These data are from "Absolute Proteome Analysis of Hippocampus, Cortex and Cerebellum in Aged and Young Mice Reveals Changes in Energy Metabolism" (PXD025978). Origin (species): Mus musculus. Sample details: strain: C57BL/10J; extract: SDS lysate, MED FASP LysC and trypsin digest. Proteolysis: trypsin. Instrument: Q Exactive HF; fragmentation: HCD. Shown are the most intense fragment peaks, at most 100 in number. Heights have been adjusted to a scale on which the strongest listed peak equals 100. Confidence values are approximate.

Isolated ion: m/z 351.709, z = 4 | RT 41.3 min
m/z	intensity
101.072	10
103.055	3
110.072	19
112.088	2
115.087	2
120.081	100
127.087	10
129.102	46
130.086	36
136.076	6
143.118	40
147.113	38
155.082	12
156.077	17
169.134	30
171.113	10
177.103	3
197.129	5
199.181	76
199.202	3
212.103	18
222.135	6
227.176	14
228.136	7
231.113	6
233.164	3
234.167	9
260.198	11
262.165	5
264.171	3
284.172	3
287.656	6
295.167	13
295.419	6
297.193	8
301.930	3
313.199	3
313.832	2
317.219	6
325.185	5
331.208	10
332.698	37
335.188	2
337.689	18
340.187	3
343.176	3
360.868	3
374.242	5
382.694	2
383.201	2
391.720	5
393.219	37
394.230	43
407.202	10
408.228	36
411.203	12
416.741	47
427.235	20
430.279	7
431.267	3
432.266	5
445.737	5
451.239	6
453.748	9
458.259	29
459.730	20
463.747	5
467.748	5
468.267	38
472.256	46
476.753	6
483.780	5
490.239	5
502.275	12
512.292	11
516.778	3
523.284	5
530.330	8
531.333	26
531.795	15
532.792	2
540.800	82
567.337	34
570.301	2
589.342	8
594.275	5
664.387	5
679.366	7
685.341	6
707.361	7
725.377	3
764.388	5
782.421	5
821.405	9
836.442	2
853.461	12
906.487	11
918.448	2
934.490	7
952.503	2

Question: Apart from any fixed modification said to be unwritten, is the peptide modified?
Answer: No modification to report.

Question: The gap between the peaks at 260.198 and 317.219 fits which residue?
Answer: Between the peaks lies a gap of 57.021, matching glycine (G), for which the residue mass is 57.021.

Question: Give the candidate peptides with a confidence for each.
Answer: IIPGGIADRHGGLK (confidence 0.99)

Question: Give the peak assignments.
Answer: 110.072 -> immonium H, 112.088 -> immonium R-NH3, 129.102 -> y1-H2O, 130.086 -> y1-NH3, 147.113 -> y1, 199.181 -> a2, 212.103 -> internal-PGG, 227.176 -> b2, 228.136 -> internal-GGI, 260.198 -> y2, 295.167 -> y12 4+, 295.419 -> y12 4+ M+1, 317.219 -> y3, 325.185 -> internal-IPGG, 343.176 -> internal-ADR, 360.868 -> y11 3+, 374.242 -> y4, 383.201 -> y7-NH3 2+, 391.720 -> y7 2+, 393.219 -> y12 3+, 427.235 -> y8 2+, 483.780 -> y9 2+, 512.292 -> y10 2+, 531.795 -> y11-H2O 2+, 540.800 -> y11 2+, 782.421 -> y7, 836.442 -> y8-NH3, 853.461 -> y8